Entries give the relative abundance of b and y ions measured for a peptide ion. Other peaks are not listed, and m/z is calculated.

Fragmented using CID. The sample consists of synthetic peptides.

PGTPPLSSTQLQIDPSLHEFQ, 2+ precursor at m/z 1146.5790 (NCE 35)
[560.246:10] y4
[563.319:3] b6
[650.351:2] b7
[673.330:4] y5
[737.383:1] b8
[760.362:2] y6
[838.430:1] b9
[857.415:100] y7
[921.965:2] y16²⁺
[935.489:7] b18²⁺
[966.489:4] b10
[970.492:2] y17²⁺
[972.442:26] y8
[1000.010:24] b19²⁺
[1019.018:79] y18²⁺
[1069.542:5] y19²⁺
[1073.544:25] b20²⁺
[1079.573:8] b11
[1085.526:8] y9
[1098.053:2] y20²⁺
[1207.632:8] b12
[1213.585:6] y10
[1320.716:17] b13
[1326.669:9] y11
[1435.743:99] b14
[1454.727:2] y12
[1555.775:4] y13
[1619.828:2] b16
[1642.807:6] y14
[1729.839:6] y15
[1732.912:6] b17
[1939.976:3] y17

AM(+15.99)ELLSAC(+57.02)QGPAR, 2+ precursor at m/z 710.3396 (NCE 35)
[219.080:4] b2
[343.209:10] y3
[344.663:2] y6²⁺
[348.122:8] b3
[400.230:20] y4
[461.206:19] b4
[528.289:13] y5
[574.291:30] b5
[601.303:10] y11²⁺
[661.323:11] b6
[674.821:2] y12²⁺
[688.320:40] y6
[732.360:9] b7
[759.357:32] y7
[846.389:100] y8
[892.390:5] b8
[959.473:41] y9
[1020.449:12] b9
[1072.557:10] y10
[1077.470:10] b10
[1201.599:12] y11
[1245.560:7] b12

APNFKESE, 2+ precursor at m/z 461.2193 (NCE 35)
[148.060:3] y1
[169.097:5] b2
[235.092:5] y2
[377.174:8] y6²⁺
[387.693:3] b7²⁺
[425.701:100] y7²⁺
[430.208:11] b4
[492.230:8] y4
[558.303:2] b5
[639.298:9] y5
[687.346:3] b6
[753.341:24] y6
[774.378:5] b7
[850.394:1] y7

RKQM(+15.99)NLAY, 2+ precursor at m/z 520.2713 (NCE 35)
[182.081:9] y1
[253.118:6] y2
[285.203:4] b2
[337.674:3] b5²⁺
[366.202:3] y3
[394.216:23] b6²⁺
[413.262:9] b3
[429.734:100] b7²⁺
[480.245:5] y4
[560.297:6] b4
[674.340:6] b5
[787.424:12] b6
[858.461:5] b7

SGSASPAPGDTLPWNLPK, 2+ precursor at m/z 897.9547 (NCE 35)
[357.250:3] y3
[390.162:5] b5
[471.293:3] y4
[487.215:1] b6
[558.252:16] b7
[619.332:33] y11²⁺
[655.305:3] b8
[657.372:2] y5
[703.377:67] y13²⁺
[712.326:1] b9
[746.893:30] y14²⁺
[754.425:65] y6
[782.412:4] y15²⁺
[825.928:2] y16²⁺
[827.353:6] b10
[854.439:1] y17²⁺
[867.509:7] y7
[928.401:3] b11
[968.556:11] y8
[1041.485:27] b12
[1083.583:3] y9
[1140.605:4] y10
[1237.658:100] y11
[1308.695:6] y12
[1324.617:2] b14
[1405.747:58] y13
[1438.660:4] b15
[1492.779:4] y14
[1551.744:11] b16

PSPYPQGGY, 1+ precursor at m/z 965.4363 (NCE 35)
[445.208:2] b4
[521.235:80] y5
[670.320:4] b6
[684.299:4] y6
[727.341:4] b7
[781.352:100] y7
[784.362:6] b8
[868.384:8] y8

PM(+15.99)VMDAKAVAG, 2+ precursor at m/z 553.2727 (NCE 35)
[245.095:17] b2
[246.145:3] y3
[317.182:1] y4
[344.164:12] b3
[395.185:4] b7²⁺
[430.704:19] b8²⁺
[431.229:5] y9²⁺
[445.277:4] y5
[475.204:9] b4
[480.238:100] b9²⁺
[504.746:2] y10²⁺
[515.757:78] b10²⁺
[516.314:44] y6
[590.231:25] b5
[631.341:8] y7
[661.268:23] b6
[762.381:17] y8
[789.363:9] b7
[860.400:11] b8
[861.450:31] y9
[959.469:26] b9
[1008.485:3] y10